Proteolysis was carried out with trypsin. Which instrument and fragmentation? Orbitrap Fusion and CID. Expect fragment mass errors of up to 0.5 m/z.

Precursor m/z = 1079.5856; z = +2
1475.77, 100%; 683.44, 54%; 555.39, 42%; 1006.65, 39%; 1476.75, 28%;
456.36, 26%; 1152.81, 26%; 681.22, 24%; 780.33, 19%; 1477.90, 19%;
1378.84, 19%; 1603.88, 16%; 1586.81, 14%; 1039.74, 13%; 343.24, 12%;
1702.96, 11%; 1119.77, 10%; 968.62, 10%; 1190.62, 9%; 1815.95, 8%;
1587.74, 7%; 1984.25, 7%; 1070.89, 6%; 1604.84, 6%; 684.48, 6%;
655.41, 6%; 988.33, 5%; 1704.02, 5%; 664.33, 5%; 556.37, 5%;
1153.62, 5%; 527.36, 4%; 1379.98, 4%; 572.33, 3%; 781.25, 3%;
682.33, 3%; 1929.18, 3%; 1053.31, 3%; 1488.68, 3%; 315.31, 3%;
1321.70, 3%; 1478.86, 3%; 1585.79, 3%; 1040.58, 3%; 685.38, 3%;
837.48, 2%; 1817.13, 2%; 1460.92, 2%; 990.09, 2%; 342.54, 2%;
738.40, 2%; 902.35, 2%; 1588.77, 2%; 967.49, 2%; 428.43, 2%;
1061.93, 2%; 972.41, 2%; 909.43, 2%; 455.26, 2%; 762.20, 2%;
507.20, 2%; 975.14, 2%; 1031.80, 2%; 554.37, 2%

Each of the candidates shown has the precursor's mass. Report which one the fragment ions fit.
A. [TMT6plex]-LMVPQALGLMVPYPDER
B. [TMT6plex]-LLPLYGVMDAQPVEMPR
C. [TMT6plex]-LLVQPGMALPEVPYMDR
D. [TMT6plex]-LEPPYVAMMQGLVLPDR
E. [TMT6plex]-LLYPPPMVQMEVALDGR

The answer is C, [TMT6plex]-LLVQPGMALPEVPYMDR.

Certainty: 0.99
Annotated peaks: 315.31 [a1], 343.24 [b1], 428.43 [a2], 456.36 [b2], 527.36 [a3], 555.39 [b3], 556.37 [b3 13C], 655.41 [a4], 664.33 [y5-NH3], 681.22 [y5], 682.33 [y5 13C], 683.44 [b4], 684.48 [b4 13C], 738.40 [y13++], 780.33 [y6], 781.25 [y6 13C], 837.48 [b6], 909.43 [y7], 968.62 [b7], 1006.65 [y8], 1039.74 [b8], 1040.58 [b8 13C], 1119.77 [y9], 1152.81 [b9], 1153.62 [b9 13C], 1190.62 [y10], 1321.70 [y11], 1378.84 [b11], 1379.98 [b11 13C], 1460.92 [b12-NH3], 1475.77 [y13], 1476.75 [y13 13C], 1585.79 [y14-H2O], 1586.81 [y14-NH3], 1587.74 [y14-NH3 13C], 1603.88 [y14], 1604.84 [y14 13C], 1702.96 [y15], 1704.02 [y15 13C], 1815.95 [y16], 1817.13 [y16 13C], 1984.25 [b16]